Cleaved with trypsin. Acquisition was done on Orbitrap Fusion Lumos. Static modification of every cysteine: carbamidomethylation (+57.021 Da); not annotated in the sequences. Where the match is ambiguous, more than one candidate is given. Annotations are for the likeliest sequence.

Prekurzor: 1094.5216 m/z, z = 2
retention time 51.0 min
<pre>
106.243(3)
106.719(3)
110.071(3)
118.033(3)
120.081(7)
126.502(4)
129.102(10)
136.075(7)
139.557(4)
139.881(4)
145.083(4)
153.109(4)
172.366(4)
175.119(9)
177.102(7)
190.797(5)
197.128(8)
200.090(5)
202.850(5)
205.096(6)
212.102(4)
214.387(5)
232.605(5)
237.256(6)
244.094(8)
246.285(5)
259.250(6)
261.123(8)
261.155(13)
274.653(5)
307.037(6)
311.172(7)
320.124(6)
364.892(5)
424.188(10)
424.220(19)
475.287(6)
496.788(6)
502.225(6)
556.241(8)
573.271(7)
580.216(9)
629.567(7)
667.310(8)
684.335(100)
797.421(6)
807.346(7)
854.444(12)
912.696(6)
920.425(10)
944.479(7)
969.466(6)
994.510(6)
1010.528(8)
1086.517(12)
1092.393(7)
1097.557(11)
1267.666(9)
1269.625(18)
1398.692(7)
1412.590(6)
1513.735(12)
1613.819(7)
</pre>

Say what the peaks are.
{"261.16": "y_2", "424.22": "y_3", "684.34": "y_5", "797.42": "y_6", "854.44": "y_7", "1010.53": "y_9", "1097.56": "y_10", "1267.67": "y_12", "1398.69": "y_13", "1513.74": "y_14", "205.10": "b_2", "320.12": "b_3", "129.10": "y_1-H2O", "667.31": "y_5-NH3", "177.10": "a_2", "244.09": "DQ internal", "261.12": "PY internal", "424.19": "PYY internal", "120.08": "Imm-F", "136.08": "Imm-Y"}

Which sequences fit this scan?
GFDQAGVDMGLSGVGIPYYNK - 0.99

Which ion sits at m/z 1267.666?
mz=1267.666; ion=y_12; description=the last 12 residues (GLSGVGIPYYNK), charge 1+

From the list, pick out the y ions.
y2, y3, y5, y6, y7, y9, y10, y12, y13 and y14.

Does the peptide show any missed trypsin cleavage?
None.